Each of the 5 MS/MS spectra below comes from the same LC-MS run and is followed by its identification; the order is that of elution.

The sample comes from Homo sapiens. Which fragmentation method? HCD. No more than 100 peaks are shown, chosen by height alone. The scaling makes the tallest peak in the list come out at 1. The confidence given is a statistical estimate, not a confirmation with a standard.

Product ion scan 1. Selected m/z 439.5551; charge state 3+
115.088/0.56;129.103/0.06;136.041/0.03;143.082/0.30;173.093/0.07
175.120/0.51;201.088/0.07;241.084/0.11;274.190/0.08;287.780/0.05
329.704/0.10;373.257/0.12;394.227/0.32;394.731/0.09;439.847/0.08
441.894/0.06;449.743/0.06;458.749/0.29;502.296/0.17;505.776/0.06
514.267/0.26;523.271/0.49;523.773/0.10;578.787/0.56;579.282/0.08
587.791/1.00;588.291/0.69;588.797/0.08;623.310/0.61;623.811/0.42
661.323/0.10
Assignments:
115.088 a(2)
143.082 b(2)
173.093 internal AE-28
175.120 y(1)
201.088 internal AE
274.190 y(2)
329.704 y(5)^2
373.257 y(3)
394.227 y(6)^2
394.731 y(6)^2+i
449.743 y(7)-18^2
458.749 y(7)^2
502.296 y(4)
514.267 y(8)-18^2
523.271 y(8)^2
523.773 y(8)^2+i
578.787 y(9)-18^2
587.791 y(9)^2
588.291 y(9)^2+i
588.797 y(9)^2+2i
623.310 y(10)^2
623.811 y(10)^2+i
Sequences that fit:
1) AAEEEEREVVR, 99%
Formula: C53H89N17O22
Intensity explained: 92%
Taxon: Homo sapiens
Precursor neutral mass: 1315.643 Da

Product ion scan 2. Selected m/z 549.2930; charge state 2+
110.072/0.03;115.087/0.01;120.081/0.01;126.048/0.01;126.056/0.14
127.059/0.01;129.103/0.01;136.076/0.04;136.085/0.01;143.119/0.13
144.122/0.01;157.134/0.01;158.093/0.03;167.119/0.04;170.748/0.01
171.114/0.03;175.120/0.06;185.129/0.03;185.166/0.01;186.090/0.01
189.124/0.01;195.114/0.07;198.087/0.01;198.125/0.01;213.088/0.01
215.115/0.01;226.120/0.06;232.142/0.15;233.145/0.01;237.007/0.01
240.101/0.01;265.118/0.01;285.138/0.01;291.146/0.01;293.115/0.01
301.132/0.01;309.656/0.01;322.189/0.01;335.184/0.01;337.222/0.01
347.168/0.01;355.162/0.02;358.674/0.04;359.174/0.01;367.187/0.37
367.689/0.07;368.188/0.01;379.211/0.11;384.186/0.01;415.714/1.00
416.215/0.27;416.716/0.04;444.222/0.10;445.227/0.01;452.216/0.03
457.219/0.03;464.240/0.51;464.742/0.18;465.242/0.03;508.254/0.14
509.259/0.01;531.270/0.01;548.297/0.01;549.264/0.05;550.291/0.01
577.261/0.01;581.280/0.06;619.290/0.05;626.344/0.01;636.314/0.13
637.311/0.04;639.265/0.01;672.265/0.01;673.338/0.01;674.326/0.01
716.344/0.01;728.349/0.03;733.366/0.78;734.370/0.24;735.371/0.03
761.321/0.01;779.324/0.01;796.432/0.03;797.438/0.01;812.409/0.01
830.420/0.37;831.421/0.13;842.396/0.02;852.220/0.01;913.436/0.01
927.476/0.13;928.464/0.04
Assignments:
120.081 F immonium
143.119 a(2)
144.122 a(2)+i
158.093 y(1)-17
167.119 internal PP-28
171.114 b(2)
175.120 y(1)
195.114 internal PP
198.125 internal PQ-28
215.115 y(2)-17
226.120 internal PQ
232.142 y(2)
233.145 y(2)+i
309.656 y(5)-18^2
355.162 internal PQE
358.674 y(6)-17^2
359.174 y(6)-17^2+i
367.187 y(6)^2
367.689 y(6)^2+i
368.188 y(6)^2+2i
379.211 y(3)
415.714 y(7)^2
416.215 y(7)^2+i
416.716 y(7)^2+2i
452.216 internal PPQE
464.240 y(8)^2
464.742 y(8)^2+i
465.242 y(8)^2+2i
508.254 y(4)
509.259 y(4)+i
619.290 y(5)-17
636.314 y(5)
716.344 y(6)-17
733.366 y(6)
734.370 y(6)+i
735.371 y(6)+2i
812.409 y(7)-18
830.420 y(7)
831.421 y(7)+i
927.476 y(8)
Sequences that fit:
1) GLPPPQEFGR, 99%
Formula: C50H76N14O14
Intensity explained: 85%
Taxon: Homo sapiens
Precursor neutral mass: 1096.571 Da
Likely also present: LAANFHPDGR, 2+, precursor 549.28. Ions: b(2) 185.129, y(3) 347.168, y(4) 444.222, y(5) 581.280, y(6) 728.349, y(7) 842.396, y(8) 913.436

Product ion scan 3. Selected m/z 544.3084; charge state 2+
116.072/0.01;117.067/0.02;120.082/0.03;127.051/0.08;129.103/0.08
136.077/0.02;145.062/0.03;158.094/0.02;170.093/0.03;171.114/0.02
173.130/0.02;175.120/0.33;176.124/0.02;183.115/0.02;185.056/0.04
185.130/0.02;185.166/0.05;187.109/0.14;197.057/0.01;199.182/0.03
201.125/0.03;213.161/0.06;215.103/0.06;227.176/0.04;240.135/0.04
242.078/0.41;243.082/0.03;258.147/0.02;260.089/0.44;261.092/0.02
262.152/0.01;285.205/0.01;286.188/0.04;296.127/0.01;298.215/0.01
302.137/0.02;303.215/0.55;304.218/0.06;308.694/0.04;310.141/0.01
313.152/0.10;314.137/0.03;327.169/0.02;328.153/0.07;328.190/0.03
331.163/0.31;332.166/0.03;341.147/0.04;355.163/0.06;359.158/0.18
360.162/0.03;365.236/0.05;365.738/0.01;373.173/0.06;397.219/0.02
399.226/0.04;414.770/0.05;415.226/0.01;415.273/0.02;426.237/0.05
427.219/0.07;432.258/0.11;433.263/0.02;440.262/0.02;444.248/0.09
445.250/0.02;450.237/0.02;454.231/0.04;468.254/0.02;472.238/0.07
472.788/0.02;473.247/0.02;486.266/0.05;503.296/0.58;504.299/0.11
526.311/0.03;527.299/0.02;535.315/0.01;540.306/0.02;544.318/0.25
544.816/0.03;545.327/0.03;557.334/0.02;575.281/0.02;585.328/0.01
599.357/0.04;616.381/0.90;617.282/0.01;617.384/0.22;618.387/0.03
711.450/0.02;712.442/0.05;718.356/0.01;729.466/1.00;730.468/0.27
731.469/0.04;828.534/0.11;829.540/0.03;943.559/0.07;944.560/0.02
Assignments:
117.067 a(2)
127.051 b(2)-18
145.062 b(2)
158.094 y(1)-17
175.120 y(1)
176.124 y(1)+i
185.130 internal LA
185.166 internal VL-28
187.109 internal DV-28
199.182 internal LL-28
213.161 internal VL
215.103 internal DV
227.176 internal LL
240.135 internal EK-18
242.078 b(3)-18
243.082 b(3)-18+i
258.147 internal EK
260.089 b(3)
261.092 b(3)+i
285.205 y(2)-18
286.188 y(2)-17
298.215 internal LLA
302.137 internal SDV
303.215 y(2)
304.218 y(2)+i
308.694 y(5)^2
328.190 internal DVL
331.163 a(4)
332.166 a(4)+i
341.147 b(4)-18
359.158 b(4)
360.162 b(4)+i
365.236 y(6)^2
365.738 y(6)^2+i
414.770 y(7)^2
415.273 y(7)^2+i
432.258 y(3)
433.263 y(3)+i
444.248 a(5)
445.250 a(5)+i
454.231 b(5)-18
472.238 b(5)
486.266 y(4)-17
503.296 y(4)
504.299 y(4)+i
557.334 a(6)
585.328 b(6)
599.357 y(5)-17
616.381 y(5)
617.384 y(5)+i
618.387 y(5)+2i
711.450 y(6)-18
712.442 y(6)-17
729.466 y(6)
730.468 y(6)+i
731.469 y(6)+2i
828.534 y(7)
829.540 y(7)+i
943.559 y(8)
944.560 y(8)+i
Sequences that fit:
1) GSDVLLAEKR, 90%
Formula: C46H82N14O16
Intensity explained: 84%
Taxon: Homo sapiens
Precursor neutral mass: 1086.602 Da

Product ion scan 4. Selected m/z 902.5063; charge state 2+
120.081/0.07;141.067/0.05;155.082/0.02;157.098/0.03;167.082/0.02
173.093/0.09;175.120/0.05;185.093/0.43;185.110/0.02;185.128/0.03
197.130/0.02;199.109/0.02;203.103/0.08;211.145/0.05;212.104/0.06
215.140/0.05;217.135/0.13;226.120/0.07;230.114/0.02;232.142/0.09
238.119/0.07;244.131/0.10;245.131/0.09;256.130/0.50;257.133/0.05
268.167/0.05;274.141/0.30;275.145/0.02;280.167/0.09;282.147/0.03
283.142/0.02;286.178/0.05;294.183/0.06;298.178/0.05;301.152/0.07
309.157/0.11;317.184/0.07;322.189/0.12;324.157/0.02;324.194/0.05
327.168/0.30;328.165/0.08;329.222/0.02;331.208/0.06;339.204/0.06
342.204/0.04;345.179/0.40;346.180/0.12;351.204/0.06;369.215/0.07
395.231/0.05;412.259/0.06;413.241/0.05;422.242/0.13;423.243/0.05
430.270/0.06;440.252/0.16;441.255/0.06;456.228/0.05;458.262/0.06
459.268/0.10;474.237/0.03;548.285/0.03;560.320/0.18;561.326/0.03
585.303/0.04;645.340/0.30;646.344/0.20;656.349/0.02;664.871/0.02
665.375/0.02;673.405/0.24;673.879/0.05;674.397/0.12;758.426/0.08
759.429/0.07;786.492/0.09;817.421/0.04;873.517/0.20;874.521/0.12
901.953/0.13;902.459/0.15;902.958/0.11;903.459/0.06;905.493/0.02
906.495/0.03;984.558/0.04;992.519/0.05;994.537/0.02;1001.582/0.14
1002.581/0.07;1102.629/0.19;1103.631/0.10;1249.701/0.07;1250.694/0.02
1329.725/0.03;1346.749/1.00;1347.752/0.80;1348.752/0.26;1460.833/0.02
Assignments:
120.081 F immonium
155.082 internal TA-18
157.098 internal VG
173.093 internal TA
175.120 y(1)
185.093 b(2)-18
185.128 internal AL
197.130 internal LT-18
203.103 b(2)
211.145 internal LP
212.104 internal TQ-18
215.140 internal LT
217.135 internal PF-28
226.120 internal TAA-18
230.114 internal TQ
232.142 y(2)
244.131 internal TAA
245.131 internal PF
256.130 b(3)-18
257.133 b(3)-18+i
274.141 b(3)
275.145 b(3)+i
317.184 a(4)
327.168 b(4)-18
328.165 internal PFT-18
331.208 y(3)
345.179 b(4)
346.180 internal PFT
430.270 a(5)
440.252 b(5)-18
441.255 b(5)-18+i
458.262 b(5)
459.268 y(4)
474.237 internal PFTQ
560.320 y(5)
561.326 y(5)+i
664.871 y(12)-18^2
665.375 y(12)-17^2
673.405 y(6)
673.879 y(12)^2
786.492 y(7)
873.517 y(8)
874.521 y(8)+i
984.558 y(9)-17
1001.582 y(9)
1002.581 y(9)+i
1102.629 y(10)
1103.631 y(10)+i
1249.701 y(11)
1250.694 y(11)+i
1329.725 y(12)-17
1346.749 y(12)
1347.752 y(12)+i
1348.752 y(12)+2i
Sequences that fit:
1) TTAALPFTQSILTQVGR, 99%
Formula: C80H134N22O25
Intensity explained: 71%
Taxon: Homo sapiens
Precursor neutral mass: 1802.998 Da

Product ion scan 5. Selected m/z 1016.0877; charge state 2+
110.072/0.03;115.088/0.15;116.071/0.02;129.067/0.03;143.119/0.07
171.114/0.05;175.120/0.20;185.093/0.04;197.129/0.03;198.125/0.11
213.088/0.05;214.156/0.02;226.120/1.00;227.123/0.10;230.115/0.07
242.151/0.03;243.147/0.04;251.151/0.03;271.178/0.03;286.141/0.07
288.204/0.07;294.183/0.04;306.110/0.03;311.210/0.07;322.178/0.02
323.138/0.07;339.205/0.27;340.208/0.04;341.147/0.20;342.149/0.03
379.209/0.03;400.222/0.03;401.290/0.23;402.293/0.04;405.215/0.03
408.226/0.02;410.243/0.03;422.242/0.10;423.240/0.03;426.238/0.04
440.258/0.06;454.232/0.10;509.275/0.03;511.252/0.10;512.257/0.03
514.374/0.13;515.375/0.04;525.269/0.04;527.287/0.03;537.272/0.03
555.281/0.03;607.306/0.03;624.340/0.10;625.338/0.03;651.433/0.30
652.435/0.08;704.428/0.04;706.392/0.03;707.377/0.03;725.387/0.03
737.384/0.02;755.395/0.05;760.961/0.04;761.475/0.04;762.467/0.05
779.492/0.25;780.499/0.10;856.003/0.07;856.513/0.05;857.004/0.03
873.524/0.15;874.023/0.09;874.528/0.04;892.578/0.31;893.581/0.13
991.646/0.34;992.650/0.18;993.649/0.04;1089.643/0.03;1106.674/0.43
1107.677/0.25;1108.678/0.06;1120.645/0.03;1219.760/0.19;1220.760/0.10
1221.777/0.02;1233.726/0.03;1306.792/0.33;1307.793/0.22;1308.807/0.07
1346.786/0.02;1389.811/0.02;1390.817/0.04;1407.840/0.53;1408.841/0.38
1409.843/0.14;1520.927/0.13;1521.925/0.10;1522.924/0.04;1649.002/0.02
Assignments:
110.072 H immonium
143.119 a(2)
171.114 b(2)
175.120 y(1)
185.093 internal DP-28
198.125 internal PQ-28
213.088 internal DP
214.156 internal QI-28
226.120 internal PQ
227.123 internal PQ+i
242.151 internal QI
251.151 internal HI
271.178 y(2)-17
286.141 b(3)
288.204 y(2)
339.205 internal PQI
340.208 internal PQI+i
341.147 internal DPQ
342.149 internal DPQ+i
379.209 internal LQH
401.290 y(3)
402.293 y(3)+i
454.232 internal DPQI
511.252 b(5)
512.257 b(5)+i
514.374 y(4)
515.375 y(4)+i
527.287 internal PQITS
607.306 b(6)-17
624.340 b(6)
625.338 b(6)+i
651.433 y(5)
652.435 y(5)+i
704.428 y(12)^2
707.377 b(7)-18
725.387 b(7)
760.961 y(13)^2
762.467 y(6)-17
779.492 y(6)
780.499 y(6)+i
873.524 y(15)^2
874.023 y(15)^2+i
874.528 y(15)^2+2i
892.578 y(7)
893.581 y(7)+i
991.646 y(8)
992.650 y(8)+i
993.649 y(8)+2i
1089.643 y(9)-17
1106.674 y(9)
1107.677 y(9)+i
1108.678 y(9)+2i
1219.760 y(10)
1220.760 y(10)+i
1306.792 y(11)
1307.793 y(11)+i
1308.807 y(11)+2i
1390.817 y(12)-17
1407.840 y(12)
1408.841 y(12)+i
1409.843 y(12)+2i
1520.927 y(13)
1521.925 y(13)+i
1522.924 y(13)+2i
Sequences that fit:
1) AVDPQITSLDVLQHILIR, 99%
Formula: C91H155N25O27
Intensity explained: 85%
Taxon: Homo sapiens
Precursor neutral mass: 2030.161 Da